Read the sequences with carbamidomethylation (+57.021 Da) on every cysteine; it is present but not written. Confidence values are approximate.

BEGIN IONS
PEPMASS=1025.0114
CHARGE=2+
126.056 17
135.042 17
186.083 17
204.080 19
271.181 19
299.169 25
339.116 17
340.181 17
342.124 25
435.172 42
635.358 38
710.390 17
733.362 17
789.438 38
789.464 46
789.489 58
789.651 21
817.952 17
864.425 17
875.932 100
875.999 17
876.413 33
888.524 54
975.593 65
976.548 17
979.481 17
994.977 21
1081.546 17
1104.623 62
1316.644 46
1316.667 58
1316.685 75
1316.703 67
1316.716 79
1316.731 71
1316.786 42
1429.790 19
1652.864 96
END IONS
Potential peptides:
1. NAIPS(ph)GIPDESVPLYLQR | 90%
Modifications: phosphorylation on S5 | Elemental formula: C88H142N23O31P | Mass error: +5.0 ppm | Share of listed intensity explained: 37% | Bonds covered: 6 of 17 | Protein's organism: Escherichia coli | Precursor neutral mass: 2048.008 Da | Order not fixed by the main ion series: N1-I3, P4-G6, P8-D9, E10-S11, P13-R18
What each peak is:
271.18 a3
299.17 b3
635.36 b7-98
789.46 y6
875.93 y15(2+)
888.52 y7
1104.62 y9
1316.69 y11
1429.79 y12
1652.86 y15-98

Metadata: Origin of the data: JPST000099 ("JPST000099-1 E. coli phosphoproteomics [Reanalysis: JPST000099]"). Derived from Escherichia coli. The sample: extract: phosphopeptide enrichment. The sample was digested using trypsin. The experiment used TripleTOF 5600 as its mass spectrometer.